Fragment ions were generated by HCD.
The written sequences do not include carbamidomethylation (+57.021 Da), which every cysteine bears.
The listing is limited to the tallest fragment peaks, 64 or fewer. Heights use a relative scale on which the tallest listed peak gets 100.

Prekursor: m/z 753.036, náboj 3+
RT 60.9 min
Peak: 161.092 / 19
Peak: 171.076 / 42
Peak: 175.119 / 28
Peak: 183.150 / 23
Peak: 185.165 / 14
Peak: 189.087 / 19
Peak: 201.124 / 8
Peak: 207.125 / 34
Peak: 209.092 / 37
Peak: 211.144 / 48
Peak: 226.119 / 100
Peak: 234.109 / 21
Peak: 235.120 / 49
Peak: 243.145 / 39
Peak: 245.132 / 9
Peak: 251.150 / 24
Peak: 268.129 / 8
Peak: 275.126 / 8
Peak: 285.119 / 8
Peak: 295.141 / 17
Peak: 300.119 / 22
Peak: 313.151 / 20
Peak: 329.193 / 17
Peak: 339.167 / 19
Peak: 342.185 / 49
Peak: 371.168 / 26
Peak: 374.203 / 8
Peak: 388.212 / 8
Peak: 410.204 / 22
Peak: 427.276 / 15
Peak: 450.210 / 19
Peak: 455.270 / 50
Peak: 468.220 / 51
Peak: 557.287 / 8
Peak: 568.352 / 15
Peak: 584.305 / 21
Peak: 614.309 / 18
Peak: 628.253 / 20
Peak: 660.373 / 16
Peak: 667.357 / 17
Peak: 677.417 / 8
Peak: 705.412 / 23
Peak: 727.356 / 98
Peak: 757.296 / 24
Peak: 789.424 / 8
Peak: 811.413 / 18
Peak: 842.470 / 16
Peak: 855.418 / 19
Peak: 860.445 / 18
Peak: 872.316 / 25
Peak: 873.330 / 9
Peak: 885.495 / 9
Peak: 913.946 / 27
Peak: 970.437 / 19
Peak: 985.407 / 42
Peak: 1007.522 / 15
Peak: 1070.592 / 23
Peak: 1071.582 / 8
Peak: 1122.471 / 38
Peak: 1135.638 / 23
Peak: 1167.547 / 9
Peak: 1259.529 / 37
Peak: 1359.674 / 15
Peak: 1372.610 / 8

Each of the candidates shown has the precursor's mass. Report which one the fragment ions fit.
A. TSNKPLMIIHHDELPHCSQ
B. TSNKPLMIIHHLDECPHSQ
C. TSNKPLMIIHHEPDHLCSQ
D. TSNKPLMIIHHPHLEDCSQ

B, peptide TSNKPLMIIHHLDECPHSQ. Counting the matched b and y ions gives 11 for A, 14 for B, 9 for C and 9 for D.

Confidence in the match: 99%
Assigned peaks: 161.092 a2 | 171.076 b2-H2O | 189.087 b2 | 234.109 y2 | 285.119 b3-H2O | 342.185 internal-PLM | 371.168 y3 | 388.212 internal-IHH | 450.210 y4-H2O | 455.270 internal-PLMI | 468.220 y4 | 568.352 internal-PLMII | 628.253 y5 | 705.412 internal-PLMIIH | 757.296 y6 | 872.316 y7 | 885.495 b8 | 913.946 y15²⁺ | 985.407 y8 | 1122.471 y9 | 1135.638 b10 | 1259.529 y10 | 1372.610 y11